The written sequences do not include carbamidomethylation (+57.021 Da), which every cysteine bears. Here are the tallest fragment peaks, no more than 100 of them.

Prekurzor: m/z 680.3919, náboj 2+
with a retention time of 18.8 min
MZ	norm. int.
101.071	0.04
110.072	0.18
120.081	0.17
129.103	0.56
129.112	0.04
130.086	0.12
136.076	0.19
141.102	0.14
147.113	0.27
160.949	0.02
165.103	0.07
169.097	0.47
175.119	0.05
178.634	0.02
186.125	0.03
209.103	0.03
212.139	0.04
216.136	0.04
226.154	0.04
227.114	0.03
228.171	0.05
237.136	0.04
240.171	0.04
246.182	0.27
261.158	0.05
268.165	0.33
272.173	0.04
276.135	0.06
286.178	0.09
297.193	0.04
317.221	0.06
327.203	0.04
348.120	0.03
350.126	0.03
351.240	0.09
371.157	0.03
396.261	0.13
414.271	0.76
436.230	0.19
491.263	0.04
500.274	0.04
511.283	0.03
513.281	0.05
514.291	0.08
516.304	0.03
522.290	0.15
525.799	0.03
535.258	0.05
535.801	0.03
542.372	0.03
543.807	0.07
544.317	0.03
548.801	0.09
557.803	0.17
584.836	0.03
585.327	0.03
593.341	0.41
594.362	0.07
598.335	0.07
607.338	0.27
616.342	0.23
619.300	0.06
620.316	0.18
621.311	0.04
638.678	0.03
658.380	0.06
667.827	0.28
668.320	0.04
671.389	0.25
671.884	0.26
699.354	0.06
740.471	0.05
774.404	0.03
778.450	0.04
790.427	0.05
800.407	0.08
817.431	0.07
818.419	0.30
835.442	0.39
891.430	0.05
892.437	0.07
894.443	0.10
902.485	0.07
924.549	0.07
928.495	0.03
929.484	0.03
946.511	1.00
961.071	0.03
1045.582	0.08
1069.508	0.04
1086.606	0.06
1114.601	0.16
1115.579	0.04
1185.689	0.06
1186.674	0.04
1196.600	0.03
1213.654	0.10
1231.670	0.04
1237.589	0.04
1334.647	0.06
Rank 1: [Gln->pyro-Glu]-QAPRPSPTKPAVK (prob. 99%)
Mods: cyclisation to pyroglutamate on the N-terminus; Chemical formula: C61H102N18O17; Calculated monoisotopic mass: 1358.7670 Da; Error: +1.6 ppm; Matched intensity: 62%; Cleavages seen: 7 of 12; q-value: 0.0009; Organism: Gallus gallus; Order taken from the database: Q1-R4, P5-S6, P7-T8
Assignments:
mz,ion
101.071,imm(Q)
129.103,y(1)-H2O+
129.112,imm(R)
130.086,y(1)-NH3+
141.102,internal AP-CO
147.113,y(1)+
169.097,internal AP
226.154,internal KP
228.171,y(2)-H2O+
246.182,y(2)+
268.165,internal PAV
297.193,internal KPA
317.221,y(3)+
327.203,internal PTK
396.261,y(4)-H2O+
414.271,y(4)+
436.230,b(4)+
513.281,b(10)-H2O++
522.290,b(10)++
542.372,y(5)+
548.801,b(11)-H2O++
557.803,b(11)++
594.362,internal PTKPAV
598.335,b(12)-H2O++
607.338,b(12)++
620.316,b(6)+
671.389,prec-H2O++
671.884,prec-NH3++
699.354,b(7)-H2O+
740.471,y(7)+
790.427,a(8)+
800.407,b(8)-H2O+
818.419,b(8)+
924.549,y(9)+
928.495,b(9)-H2O+
929.484,b(9)-NH3+
946.511,b(9)+
1086.606,a(11)+
1114.601,b(11)+
1213.654,b(12)+

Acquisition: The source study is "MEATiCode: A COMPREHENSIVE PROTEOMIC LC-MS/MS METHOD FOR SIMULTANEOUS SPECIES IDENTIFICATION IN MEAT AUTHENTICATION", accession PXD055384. Oven-cooked meat, solvent rinses, ammonium bicarbonate extraction, SDC in-solution trypsin digestion with DTT/IAA, ZipTip C18 desalting; nano-UHPLC C18 35-min gradient, Q Exactive Plus positive mode Top10 DDA. Recorded for this sample: extract: ammonium bicarbonate protein extract, tryptic digest. Digestion: trypsin. Fragmentation = HCD.